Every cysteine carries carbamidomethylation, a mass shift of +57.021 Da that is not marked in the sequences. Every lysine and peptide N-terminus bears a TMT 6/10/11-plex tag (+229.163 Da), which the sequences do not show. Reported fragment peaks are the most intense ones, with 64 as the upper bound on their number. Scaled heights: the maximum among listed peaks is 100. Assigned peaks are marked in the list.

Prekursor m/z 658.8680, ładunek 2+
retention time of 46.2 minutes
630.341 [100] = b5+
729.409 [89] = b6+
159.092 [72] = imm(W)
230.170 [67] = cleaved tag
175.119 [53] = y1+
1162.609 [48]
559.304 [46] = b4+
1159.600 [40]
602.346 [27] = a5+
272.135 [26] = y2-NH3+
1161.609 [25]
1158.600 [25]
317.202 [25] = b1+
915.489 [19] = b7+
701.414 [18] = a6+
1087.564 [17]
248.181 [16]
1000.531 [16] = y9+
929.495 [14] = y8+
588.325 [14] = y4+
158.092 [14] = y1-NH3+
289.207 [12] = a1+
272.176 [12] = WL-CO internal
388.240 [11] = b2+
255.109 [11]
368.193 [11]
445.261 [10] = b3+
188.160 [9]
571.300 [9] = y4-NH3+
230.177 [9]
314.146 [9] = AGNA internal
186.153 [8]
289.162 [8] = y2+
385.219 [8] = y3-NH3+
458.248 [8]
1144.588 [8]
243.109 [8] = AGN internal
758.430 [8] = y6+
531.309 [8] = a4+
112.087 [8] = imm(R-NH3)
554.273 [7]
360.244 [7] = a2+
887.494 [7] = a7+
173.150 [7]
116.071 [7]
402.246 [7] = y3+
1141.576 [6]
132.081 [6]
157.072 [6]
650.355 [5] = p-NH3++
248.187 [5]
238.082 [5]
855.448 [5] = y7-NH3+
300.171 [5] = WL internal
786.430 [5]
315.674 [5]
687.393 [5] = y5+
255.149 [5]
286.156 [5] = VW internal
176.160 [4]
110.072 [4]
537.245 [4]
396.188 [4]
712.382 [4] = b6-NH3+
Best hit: SAGNAVWLNR
Certainty: confident
Modifications: only the fixed ones
Mass error: +1.1 ppm
Share of listed intensity explained: 71%
Backbone bonds with an ion: 9 of 9
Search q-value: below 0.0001
From protein: Tyrosine--tRNA ligase, mitochondrial (YARS2, Q9Y2Z4)

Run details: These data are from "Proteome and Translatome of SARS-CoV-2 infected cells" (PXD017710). Material from Homo sapiens was analysed. Sample conditions: run type: fraction series; material: cells; fraction: 6. Proteolysis: trypsin. MS/MS on Q Exactive HF, fragmentation by HCD.